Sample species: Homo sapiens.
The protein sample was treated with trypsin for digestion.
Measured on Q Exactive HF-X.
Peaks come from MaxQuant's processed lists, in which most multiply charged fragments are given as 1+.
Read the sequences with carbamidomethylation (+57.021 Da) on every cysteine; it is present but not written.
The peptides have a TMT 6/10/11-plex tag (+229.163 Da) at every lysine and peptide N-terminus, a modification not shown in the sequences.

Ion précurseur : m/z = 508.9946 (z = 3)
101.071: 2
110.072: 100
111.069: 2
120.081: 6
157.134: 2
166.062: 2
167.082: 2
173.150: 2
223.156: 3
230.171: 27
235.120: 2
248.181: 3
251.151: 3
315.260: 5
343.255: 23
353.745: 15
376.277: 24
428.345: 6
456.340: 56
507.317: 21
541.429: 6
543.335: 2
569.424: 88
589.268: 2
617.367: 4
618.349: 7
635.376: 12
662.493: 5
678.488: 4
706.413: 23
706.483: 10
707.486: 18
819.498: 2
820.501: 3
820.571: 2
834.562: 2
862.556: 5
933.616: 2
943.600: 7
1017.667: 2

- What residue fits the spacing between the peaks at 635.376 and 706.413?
  They sit 71.037 apart, and that matches alanine (A) (residue mass 71.037).

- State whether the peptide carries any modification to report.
  None to report.

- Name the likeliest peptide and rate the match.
  LIIHLAQMK [99%]

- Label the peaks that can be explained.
  101.071: imm Q, 110.072: imm H, 223.156: int IH-CO, 230.171: tag ion, 251.151: int IH, 315.260: a1, 343.255: b1, 353.745: b4 2+, 376.277: y1, 428.345: a2, 456.340: b2, 507.317: y2, 541.429: a3, 569.424: b3, 617.367: y3-H2O, 618.349: y3-NH3, 635.376: y3, 678.488: a4, 706.413: y4, 706.483: b4, 819.498: y5